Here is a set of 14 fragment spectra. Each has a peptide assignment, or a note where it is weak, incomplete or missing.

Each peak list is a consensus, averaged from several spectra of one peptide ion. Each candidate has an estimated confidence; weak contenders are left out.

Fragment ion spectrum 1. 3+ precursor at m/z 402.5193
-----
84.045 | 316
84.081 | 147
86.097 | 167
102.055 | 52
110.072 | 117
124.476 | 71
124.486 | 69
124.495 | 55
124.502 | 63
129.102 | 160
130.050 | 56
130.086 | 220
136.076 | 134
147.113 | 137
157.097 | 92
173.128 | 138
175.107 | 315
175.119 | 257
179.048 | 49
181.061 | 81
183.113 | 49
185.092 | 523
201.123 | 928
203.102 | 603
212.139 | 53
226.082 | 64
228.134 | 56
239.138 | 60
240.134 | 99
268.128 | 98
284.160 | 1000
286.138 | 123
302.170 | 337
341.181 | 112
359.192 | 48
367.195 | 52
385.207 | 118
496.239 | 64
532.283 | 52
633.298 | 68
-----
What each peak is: 147.113 -> y1 +K, 496.239 -> y4 +DAY, 633.298 -> y5 +H, 129.102 -> y1-H2O, 130.086 -> y1-NH3, 226.082 -> b2-H2O, 102.055 -> a1, 84.045 -> E-H2O immonium, 84.081 -> K-NH3 immonium, 86.097 -> L/I immonium, 110.072 -> H immonium, 136.076 -> Y immonium
Best hit: ENDTLHDAYK
Reliability: 90%
Molecular formula: C51H76N14O20; Explained intensity: 23%; Protein: Probable diguanylate cyclase DgcJ (dgcJ, P76237)

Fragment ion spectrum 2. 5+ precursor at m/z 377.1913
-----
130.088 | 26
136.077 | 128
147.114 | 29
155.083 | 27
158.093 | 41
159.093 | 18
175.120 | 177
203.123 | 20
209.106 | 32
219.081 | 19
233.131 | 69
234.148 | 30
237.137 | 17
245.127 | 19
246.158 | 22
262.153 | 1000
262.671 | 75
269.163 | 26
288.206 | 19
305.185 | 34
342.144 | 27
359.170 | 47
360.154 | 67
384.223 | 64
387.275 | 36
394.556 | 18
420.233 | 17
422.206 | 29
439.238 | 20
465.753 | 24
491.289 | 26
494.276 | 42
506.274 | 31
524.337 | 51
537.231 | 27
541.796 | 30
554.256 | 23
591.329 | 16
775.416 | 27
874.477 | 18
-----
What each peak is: 147.114 -> y1 +K, 234.148 -> y2 +S, 305.185 -> y3 +A, 491.289 -> y5 +SV, 775.416 -> y7 +FH, 874.477 -> y8 +V, 506.274 -> y9²⁺ +H, 541.796 -> y10²⁺ +A, 591.329 -> y11²⁺ +V, 394.556 -> y11³⁺, 439.238 -> b4, 554.256 -> b5 +D, 130.088 -> y1-NH3, 237.137 -> y5-H2O²⁺, 422.206 -> b4-NH3, 537.231 -> b5-NH3, 342.144 -> b6-H2O²⁺
Best hit: E[-18.0106]QKADM[+15.9949]VAHVFHSVASK
Reliability: 99%
Molecular formula: C82H128N24O25S; Explained intensity: 17%; Protein: Ubiquinone/menaquinone biosynthesis C-methyltransferase UbiE (ubiE, P0A887)

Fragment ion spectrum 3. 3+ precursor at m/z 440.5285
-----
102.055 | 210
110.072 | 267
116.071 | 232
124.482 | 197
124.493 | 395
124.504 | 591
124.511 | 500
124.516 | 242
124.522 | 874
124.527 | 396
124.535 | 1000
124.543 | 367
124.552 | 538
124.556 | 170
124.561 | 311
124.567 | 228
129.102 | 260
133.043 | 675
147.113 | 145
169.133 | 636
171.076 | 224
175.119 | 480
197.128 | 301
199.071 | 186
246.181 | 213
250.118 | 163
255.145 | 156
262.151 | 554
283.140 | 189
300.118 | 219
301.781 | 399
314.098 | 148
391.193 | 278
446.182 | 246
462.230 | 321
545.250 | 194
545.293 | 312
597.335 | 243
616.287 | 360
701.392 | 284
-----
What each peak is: 175.119 -> y1 +R, 262.151 -> y2 +S, 391.193 -> y3 +E, 462.230 -> y4 +A, 199.071 -> b2-H2O, 314.098 -> b3-H2O, 102.055 -> a1
Best hit: ESDPVDTNAESR
Reliability: 90%
Molecular formula: C51H82N16O25; Explained intensity: 16%; Protein: Periplasmic beta-glucosidase (bglX, P33363)

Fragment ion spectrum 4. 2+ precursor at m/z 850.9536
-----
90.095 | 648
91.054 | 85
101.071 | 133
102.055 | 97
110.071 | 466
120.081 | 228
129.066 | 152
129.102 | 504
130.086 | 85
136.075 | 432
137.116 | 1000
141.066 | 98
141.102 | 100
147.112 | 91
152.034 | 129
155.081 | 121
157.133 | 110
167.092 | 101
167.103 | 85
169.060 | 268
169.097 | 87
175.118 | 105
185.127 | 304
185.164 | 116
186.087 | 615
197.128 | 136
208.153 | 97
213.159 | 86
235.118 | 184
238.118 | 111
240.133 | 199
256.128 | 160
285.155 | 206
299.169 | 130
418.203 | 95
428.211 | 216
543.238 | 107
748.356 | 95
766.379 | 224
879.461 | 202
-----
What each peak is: 147.112 -> y1 +K, 129.102 -> y1-H2O, 130.086 -> y1-NH3, 240.133 -> b2-H2O, 102.055 -> a1, 101.071 -> Q immonium
Best hit: EKAQQAIGLNMEQIK
Reliability: 60%

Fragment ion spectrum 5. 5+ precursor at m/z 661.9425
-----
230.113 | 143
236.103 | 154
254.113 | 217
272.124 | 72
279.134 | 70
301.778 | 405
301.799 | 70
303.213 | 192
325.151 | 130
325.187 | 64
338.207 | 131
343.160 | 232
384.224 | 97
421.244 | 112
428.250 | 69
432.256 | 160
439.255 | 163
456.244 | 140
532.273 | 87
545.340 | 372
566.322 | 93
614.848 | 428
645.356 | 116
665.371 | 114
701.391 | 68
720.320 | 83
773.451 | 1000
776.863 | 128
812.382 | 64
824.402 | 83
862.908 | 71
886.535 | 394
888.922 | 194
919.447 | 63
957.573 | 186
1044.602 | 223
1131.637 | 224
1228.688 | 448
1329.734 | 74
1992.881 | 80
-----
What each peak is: 303.213 -> y2 +RK, 432.256 -> y3 +E, 545.340 -> y4 +I, 773.451 -> y6 +LD, 886.535 -> y7 +I, 957.573 -> y8 +A, 1044.602 -> y9 +S, 1131.637 -> y10 +S, 566.322 -> y10²⁺, 1228.688 -> y11 +P, 614.848 -> y11²⁺, 1329.734 -> y12 +T, 665.371 -> y12²⁺, 338.207 -> b3 +E[-18.0106]LL, 439.255 -> b4 +T, 421.244 -> b4-H2O, 230.113 -> internal-TQ, 254.113 -> internal-PSS-H2O, 272.124 -> internal-PSS, 343.160 -> internal-PSSA, 456.244 -> internal-PSSAI
Best hit: E[-18.0106]LLTQM[+15.9949]GHLYGHVADELATPSSAILDIERK
Reliability: 90%
Molecular formula: C145H233N39O47S; Explained intensity: 71%; Protein: Aspartate-semialdehyde dehydrogenase (asd, P0A9Q9)

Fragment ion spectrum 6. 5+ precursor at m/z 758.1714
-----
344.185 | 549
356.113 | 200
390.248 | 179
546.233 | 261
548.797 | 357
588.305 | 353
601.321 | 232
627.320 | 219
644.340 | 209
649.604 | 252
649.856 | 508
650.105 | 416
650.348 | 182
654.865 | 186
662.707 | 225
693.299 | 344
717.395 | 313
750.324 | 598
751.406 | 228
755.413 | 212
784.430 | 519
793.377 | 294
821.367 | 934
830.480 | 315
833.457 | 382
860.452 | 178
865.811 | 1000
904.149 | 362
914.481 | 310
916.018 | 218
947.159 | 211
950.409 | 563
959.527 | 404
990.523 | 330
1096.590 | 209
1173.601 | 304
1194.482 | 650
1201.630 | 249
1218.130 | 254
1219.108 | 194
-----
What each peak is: 717.395 -> y7, 830.480 -> y8 +L, 959.527 -> y9 +E, 1096.590 -> y10 +H, 548.797 -> y10²⁺, 654.865 -> y12²⁺ +VL, 833.457 -> y15²⁺ +ELD, 755.413 -> y20³⁺, 784.430 -> y21³⁺ +S, 865.811 -> y23³⁺ +PF, 904.149 -> y24³⁺ +D, 947.159 -> y25³⁺ +E, 344.185 -> internal-LTE
Best hit: E[-18.0106]REM[+15.9949]FGAEEDPFSVLTERELDVLHELAQGLSNK
Reliability: 90%
Molecular formula: C164H256N44O57S; Explained intensity: 36%; Protein: Nitrate/nitrite response regulator protein NarP (narP, P31802)

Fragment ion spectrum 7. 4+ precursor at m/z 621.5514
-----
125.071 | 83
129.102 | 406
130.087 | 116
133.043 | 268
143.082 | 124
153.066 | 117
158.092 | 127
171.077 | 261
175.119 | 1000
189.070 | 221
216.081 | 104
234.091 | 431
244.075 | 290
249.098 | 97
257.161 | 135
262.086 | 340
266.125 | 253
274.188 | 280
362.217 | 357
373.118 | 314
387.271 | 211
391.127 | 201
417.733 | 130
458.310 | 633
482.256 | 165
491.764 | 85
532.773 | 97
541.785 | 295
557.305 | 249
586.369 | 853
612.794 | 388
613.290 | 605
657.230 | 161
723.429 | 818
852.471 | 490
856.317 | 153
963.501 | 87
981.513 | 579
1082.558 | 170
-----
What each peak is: 175.119 -> y1 +R, 274.188 -> y2 +V, 387.271 -> y3 +I, 458.310 -> y4 +A, 586.369 -> y5 +Q, 723.429 -> y6 +H, 362.217 -> y6²⁺, 852.471 -> y7 +E, 981.513 -> y8 +E, 1082.558 -> y9 +T, 541.785 -> y9²⁺, 158.092 -> y1-NH3, 257.161 -> y2-NH3, 417.733 -> y7-H2O²⁺, 963.501 -> y8-H2O, 482.256 -> y8-H2O²⁺, 613.290 -> y10-NH3²⁺, 612.794 -> b11-NH3²⁺, 234.091 -> internal-C[+57.0215]T-CO, 244.075 -> internal-C[+57.0215]T-H2O, 262.086 -> internal-C[+57.0215]T, 266.125 -> internal-HQ, 373.118 -> internal-C[+57.0215]TE-H2O, 391.127 -> internal-C[+57.0215]TE, 133.043 -> C(cam) immonium
Best hit: E[-18.0106]GLIC[+57.0215]MQEIGKC[+57.0215]TEEHQAIVR
Reliability: 90%
Molecular formula: C103H171N31O34S3; Explained intensity: 81%; Protein: Uncharacterized protein YggL (yggL, P38521)

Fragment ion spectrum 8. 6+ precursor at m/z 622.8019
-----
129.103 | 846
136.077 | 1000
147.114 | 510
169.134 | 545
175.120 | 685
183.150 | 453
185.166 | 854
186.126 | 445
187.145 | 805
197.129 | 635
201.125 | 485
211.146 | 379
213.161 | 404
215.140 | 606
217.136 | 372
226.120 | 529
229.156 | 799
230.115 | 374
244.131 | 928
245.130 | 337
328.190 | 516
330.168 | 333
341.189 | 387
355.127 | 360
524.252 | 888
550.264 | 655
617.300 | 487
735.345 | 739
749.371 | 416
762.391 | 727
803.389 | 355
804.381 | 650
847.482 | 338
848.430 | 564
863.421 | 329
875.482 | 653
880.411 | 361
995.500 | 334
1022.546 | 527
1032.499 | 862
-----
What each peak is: 147.114 -> y1 +K, 341.189 -> y3 +HG, 749.371 -> y7, 880.411 -> y8 +M, 129.103 -> y1-H2O, 186.126 -> y2-H2O, 848.430 -> y16-H2O²⁺, 355.127 -> b3-H2O
Best hit: ENELEEAVMSDRDTGAAAEPRAPVVTIMGHVDHGK
Reliability: 60%

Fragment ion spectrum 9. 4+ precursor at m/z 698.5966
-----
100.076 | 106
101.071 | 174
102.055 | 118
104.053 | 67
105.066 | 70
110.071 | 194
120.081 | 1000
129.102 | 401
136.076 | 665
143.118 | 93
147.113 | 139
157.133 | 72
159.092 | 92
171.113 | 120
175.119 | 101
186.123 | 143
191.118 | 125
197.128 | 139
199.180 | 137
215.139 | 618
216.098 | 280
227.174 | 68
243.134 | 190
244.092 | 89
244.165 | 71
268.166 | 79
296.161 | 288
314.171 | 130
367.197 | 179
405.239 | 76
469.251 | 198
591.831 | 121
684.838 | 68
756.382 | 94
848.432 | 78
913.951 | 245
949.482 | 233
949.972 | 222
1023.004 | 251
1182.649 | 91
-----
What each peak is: 147.113 -> y1 +K, 469.251 -> y4 +HGQ, 756.382 -> y13²⁺, 913.951 -> y16²⁺ +SDL, 1023.004 -> y18²⁺ +FA, 243.134 -> b2 +EL, 314.171 -> b3 +A, 129.102 -> y1-H2O, 296.161 -> b3-H2O, 367.197 -> b4-H2O, 102.055 -> a1, 215.139 -> a2, 216.098 -> internal-SQ, 101.071 -> Q immonium, 110.071 -> H immonium, 120.081 -> F immonium
Best hit: ELAAFSQFASDLDDATRKQLDHGQK
Reliability: 90%
Molecular formula: C120H187N35O42; Explained intensity: 59%; Protein: ATP synthase subunit alpha (atpA, P0ABB0)

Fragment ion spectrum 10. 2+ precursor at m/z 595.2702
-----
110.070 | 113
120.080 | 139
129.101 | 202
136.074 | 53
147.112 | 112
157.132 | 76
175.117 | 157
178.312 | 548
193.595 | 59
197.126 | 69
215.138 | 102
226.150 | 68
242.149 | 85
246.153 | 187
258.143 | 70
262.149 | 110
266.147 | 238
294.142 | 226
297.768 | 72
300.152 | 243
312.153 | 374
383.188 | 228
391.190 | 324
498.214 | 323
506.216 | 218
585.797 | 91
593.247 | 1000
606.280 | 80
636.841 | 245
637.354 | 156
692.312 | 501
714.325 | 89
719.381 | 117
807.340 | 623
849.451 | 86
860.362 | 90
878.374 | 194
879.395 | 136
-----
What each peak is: 175.117 -> y1 +R, 391.190 -> y3 +SE, 506.216 -> y4 +D, 593.247 -> y5 +S, 692.312 -> y6 +V, 807.340 -> y7 +D, 878.374 -> y8 +A, 312.153 -> b3 +E[-18.0106]SL, 383.188 -> b4 +A, 498.214 -> b5 +D, 860.362 -> y8-H2O, 294.142 -> b3-H2O, 300.152 -> internal-LAD
Best hit: E[-18.0106]SLADVSDSER
Reliability: 99%
Molecular formula: C47H76N14O22; Explained intensity: 58%; Protein: dTDP-glucose 4,6-dehydratase 1 (rfbB, P37759)

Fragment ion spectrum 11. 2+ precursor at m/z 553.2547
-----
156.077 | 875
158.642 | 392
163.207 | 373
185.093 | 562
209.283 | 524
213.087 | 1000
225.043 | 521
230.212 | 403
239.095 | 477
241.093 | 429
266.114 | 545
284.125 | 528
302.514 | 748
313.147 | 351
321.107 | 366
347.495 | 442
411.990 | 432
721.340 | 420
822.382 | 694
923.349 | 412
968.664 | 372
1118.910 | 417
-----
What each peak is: 156.077 -> y1 +H, 721.340 -> y7, 822.382 -> y8 +T, 213.087 -> b2 +DP, 284.125 -> b3 +A, 266.114 -> b3-H2O, 185.093 -> a2
Best hit: DPATGQAHTAH
Reliability: 90%
Molecular formula: C45H68N16O17; Explained intensity: 41%; Protein: 2,3-bisphosphoglycerate-independent phosphoglycerate mutase (gpmI, P37689)

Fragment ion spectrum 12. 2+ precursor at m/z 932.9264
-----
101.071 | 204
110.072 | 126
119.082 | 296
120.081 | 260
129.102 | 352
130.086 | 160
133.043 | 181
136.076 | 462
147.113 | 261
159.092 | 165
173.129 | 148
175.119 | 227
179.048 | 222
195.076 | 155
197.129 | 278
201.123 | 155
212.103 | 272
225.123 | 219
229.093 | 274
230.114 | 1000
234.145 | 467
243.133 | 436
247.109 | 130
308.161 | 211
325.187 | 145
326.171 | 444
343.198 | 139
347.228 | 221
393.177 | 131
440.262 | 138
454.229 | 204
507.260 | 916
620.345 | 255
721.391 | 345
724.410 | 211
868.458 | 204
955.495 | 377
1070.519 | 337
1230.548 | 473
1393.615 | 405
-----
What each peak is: 147.113 -> y1 +K, 234.145 -> y2 +S, 347.228 -> y3 +L, 507.260 -> y4 +C[+57.0215], 620.345 -> y5 +I, 721.391 -> y6 +T, 868.458 -> y7 +F, 955.495 -> y8 +S, 1070.519 -> y9 +D, 1230.548 -> y10 +C[+57.0215], 1393.615 -> y11 +Y, 243.133 -> b2 +EI, 129.102 -> y1-H2O, 130.086 -> y1-NH3, 225.123 -> b2-H2O, 326.171 -> b3-H2O, 454.229 -> b4-H2O, 173.129 -> internal-LS-CO, 201.123 -> internal-LS, 212.103 -> internal-TQ-H2O, 230.114 -> internal-TQ, 325.187 -> internal-ITQ-H2O, 343.198 -> internal-ITQ, 393.177 -> internal-TQY, 101.071 -> Q immonium, 120.081 -> F immonium, 133.043 -> C(cam) immonium, 136.076 -> Y immonium
Best hit: EITQYC[+57.0215]DSFTIC[+57.0215]LSK
Reliability: 99%
Molecular formula: C80H125N19O28S2; Explained intensity: 79%; Protein: Low specificity L-threonine aldolase (ltaE, P75823)

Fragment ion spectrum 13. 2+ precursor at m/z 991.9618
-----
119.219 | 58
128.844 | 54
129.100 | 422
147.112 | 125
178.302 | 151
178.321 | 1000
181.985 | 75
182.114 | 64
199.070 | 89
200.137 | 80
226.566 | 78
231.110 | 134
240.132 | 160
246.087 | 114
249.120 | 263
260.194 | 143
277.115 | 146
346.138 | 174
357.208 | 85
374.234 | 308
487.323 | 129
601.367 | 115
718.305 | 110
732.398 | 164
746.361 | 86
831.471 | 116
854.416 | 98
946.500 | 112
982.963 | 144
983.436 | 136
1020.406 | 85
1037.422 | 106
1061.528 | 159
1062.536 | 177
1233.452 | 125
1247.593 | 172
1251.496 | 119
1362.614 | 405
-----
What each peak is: 147.112 -> y1 +K, 260.194 -> y2 +I, 374.234 -> y3 +N, 487.323 -> y4 +L, 601.367 -> y5 +N, 732.398 -> y6 +M, 831.471 -> y7 +V, 946.500 -> y8 +D, 1061.528 -> y9 +D, 1247.593 -> y10 +W, 1362.614 -> y11 +D, 277.115 -> b2 +EF, 1037.422 -> b8, 1251.496 -> b10 +DV, 129.100 -> y1-H2O, 357.208 -> y3-NH3, 346.138 -> b3-H2O, 718.305 -> b6-H2O, 1020.406 -> b8-NH3, 1233.452 -> b10-H2O, 249.120 -> a2, 982.963 -> precursor-H2O²⁺, 983.436 -> precursor-NH3²⁺, 231.110 -> internal-VM, 246.087 -> internal-MN, 1062.536 -> y9+i
Best hit: EFSEKDWDDVMNLNIK
Reliability: 99%
Molecular formula: C87H131N21O30S; Explained intensity: 68%; Protein: 2-dehydro-3-deoxy-D-gluconate 5-dehydrogenase (kduD, P37769)

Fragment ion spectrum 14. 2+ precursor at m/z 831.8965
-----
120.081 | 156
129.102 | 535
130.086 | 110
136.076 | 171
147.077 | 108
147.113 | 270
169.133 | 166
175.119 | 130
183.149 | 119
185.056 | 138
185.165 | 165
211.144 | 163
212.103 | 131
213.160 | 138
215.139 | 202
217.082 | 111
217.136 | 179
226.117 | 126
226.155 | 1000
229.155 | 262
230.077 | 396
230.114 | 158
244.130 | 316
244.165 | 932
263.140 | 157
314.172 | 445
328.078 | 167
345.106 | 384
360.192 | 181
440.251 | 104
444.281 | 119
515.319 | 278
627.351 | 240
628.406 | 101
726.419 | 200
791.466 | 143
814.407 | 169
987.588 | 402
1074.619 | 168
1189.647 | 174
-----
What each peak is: 147.113 -> y1 +K, 244.165 -> y2 +P, 444.281 -> y4 +TV, 515.319 -> y5 +A, 628.406 -> y6 +I, 791.466 -> y7 +Y, 987.588 -> y9 +PV, 1074.619 -> y10 +S, 1189.647 -> y11 +D, 230.077 -> b2 +DN, 345.106 -> b3 +D, 129.102 -> y1-H2O, 130.086 -> y1-NH3, 226.155 -> y2-H2O, 328.078 -> b3-NH3, 360.192 -> internal-PVY, 136.076 -> Y immonium
Best hit: DNDEDSPVYIATVPK
Reliability: 99%
Molecular formula: C72H111N17O28; Explained intensity: 58%; Protein: Transcriptional activator CadC (cadC, P23890)

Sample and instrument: The biological material was derived from Escherichia coli. Precursor fragmentation: HCD.